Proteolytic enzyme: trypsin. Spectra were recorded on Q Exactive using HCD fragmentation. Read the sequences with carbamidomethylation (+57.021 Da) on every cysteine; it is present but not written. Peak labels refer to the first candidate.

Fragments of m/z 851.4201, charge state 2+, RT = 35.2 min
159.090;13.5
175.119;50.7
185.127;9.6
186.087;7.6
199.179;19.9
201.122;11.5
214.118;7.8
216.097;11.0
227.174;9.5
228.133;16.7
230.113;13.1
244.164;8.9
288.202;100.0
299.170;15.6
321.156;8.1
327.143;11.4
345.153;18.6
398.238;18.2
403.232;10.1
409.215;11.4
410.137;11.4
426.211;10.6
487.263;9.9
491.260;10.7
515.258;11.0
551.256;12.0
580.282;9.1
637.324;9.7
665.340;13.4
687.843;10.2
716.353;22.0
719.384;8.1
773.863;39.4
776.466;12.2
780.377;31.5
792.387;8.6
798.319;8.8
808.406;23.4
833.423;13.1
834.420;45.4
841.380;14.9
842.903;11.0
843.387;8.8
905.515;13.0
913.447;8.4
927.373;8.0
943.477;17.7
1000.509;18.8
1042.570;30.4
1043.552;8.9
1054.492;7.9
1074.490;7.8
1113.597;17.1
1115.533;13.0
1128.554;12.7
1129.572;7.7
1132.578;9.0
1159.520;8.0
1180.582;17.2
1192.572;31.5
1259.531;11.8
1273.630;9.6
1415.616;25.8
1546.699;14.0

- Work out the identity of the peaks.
  175.119: y1
288.202: y2
403.232: y3
637.324: y10^2+
687.843: y11^2+
716.353: y12^2+
776.466: y6
842.903: precursor-NH3^2+
905.515: y7
1042.570: y8
1113.597: y9
1273.630: y10

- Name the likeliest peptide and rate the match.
  GVNGTCAHEFIIDLR - very strong, 99%

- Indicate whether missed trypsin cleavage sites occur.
  Zero.

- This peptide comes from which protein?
  Glycine cleavage system P protein (LOC104243601, A0A1U7YE93, Nicotiana sylvestris), residues 884 to 898 (shared; other genes: 3).